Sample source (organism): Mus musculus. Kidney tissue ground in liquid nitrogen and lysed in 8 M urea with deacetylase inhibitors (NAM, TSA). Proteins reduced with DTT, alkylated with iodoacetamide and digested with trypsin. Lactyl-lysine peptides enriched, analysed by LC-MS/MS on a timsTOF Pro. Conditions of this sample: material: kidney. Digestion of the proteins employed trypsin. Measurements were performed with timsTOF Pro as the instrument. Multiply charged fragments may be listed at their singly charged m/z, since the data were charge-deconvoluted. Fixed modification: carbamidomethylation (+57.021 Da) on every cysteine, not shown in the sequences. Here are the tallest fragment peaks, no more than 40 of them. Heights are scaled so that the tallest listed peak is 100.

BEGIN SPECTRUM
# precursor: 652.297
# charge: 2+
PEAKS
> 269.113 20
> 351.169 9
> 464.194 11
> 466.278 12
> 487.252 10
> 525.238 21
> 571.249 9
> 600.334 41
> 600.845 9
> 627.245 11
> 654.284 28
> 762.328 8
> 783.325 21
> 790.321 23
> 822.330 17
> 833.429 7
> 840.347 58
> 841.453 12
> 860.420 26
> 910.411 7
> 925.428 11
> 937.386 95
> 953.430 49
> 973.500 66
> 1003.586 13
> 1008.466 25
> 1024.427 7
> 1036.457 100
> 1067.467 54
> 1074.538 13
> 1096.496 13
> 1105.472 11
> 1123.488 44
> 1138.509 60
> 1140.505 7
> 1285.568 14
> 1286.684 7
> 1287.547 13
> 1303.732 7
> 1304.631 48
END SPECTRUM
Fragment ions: 351.169 is y3 | 525.238 is b3 | 654.284 is b4 | 762.328 is y7-NH3 | 783.325 is b5 | 822.330 is b6-H2O | 840.347 is b6 | 953.430 is b7 | 1067.467 is b8 | 1138.509 is b9
Proposed peptide: M(+15.99)YK(+86.04)EEGLNAF
How sure: high, 90%
Next best: none in contention
Mods: oxidation on M1 and hydroxyisobutyrylation on K3 | Chemical formula: C58H86N12O20S | Theoretical neutral mass: 1302.5802 Da | Intensity explained: 32% | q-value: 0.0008 | Observed mass: 1302.579 Da | Peptide ends: one end was not made by the enzyme | Order not shown by the fragments: M1-K3